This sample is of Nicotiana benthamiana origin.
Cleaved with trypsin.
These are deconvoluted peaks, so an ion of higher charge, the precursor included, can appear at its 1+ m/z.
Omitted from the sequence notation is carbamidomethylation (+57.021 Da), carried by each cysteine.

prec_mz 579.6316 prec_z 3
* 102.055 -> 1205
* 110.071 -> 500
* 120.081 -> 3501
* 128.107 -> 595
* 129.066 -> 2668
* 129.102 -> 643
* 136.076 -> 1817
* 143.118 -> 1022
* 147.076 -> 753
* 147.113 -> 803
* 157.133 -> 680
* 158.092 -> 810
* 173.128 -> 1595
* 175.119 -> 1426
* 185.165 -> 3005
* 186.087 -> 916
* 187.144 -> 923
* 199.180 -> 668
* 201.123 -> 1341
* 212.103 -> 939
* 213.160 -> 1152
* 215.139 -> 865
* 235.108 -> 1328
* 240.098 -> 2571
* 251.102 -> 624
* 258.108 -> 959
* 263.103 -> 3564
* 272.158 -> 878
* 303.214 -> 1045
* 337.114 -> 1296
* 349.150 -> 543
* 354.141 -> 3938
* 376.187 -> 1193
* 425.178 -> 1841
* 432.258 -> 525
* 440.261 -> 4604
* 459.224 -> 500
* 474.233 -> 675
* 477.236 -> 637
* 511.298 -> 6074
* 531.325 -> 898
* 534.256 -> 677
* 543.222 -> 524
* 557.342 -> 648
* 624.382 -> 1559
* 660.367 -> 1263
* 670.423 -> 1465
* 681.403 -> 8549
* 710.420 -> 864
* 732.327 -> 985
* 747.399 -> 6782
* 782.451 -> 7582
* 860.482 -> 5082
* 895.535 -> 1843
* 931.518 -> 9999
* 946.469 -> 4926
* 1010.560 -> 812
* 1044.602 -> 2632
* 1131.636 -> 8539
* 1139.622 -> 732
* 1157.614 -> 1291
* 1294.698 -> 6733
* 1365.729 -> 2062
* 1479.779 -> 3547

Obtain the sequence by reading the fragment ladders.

The neutral mass of the precursor (m/z 579.6316, 3+) is 1735.873 Da.

Series: y; read from: C-terminus; start: water plus a proton (19.018):
y1 175.119: +156.101 = R
y2 303.214: +128.095 = K
y3 432.258: +129.044 = E
y4 531.325: +99.067 = V
y5 660.367: +129.042 = E
y6 747.399: +87.032 = S
y7 860.482: +113.083 = L/I
y8 931.518: +71.036 = A
y9 1044.602: +113.084 = L/I
y10 1131.636: +87.034 = S
y11 1294.698: +163.062 = Y
y12 1365.729: +71.031 = A
y13 1479.779: +114.050 = N
The last y ion falls 257.10 short of MH+, which corresponds to a gap that could be A + W, or C(+57.02) + P, or E + Q

The steps fix [257.10]NAYSLALSEVEKR, where a mass stands for residues that they leave open. Each L may be isoleucine.

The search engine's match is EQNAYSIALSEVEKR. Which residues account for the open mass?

EQ weighs 257.101, for the gap of 257.10.
Total: 1735.874 Da calculated, 1735.873 Da from the precursor.

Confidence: 99%
Peak labels:
- 175.119: y1
- 303.214: y2
- 432.258: y3
- 531.325: y4
- 660.367: y5
- 747.399: y6
- 860.482: y7
- 931.518: y8
- 1044.602: y9
- 1131.636: y10
- 1294.698: y11
- 1365.729: y12
- 1479.779: y13
- 258.108: b2
- 158.092: y1-NH3
- 240.098: b2-H2O
- 354.141: b3-H2O
- 425.178: b4-H2O
- 102.055: a1
- 173.128: internal SI-CO
- 186.087: internal NA
- 201.123: internal SI
- 235.108: internal AY
- 251.102: internal YS
- 272.158: internal SIA
- 349.150: internal NAY
- 136.076: immonium Y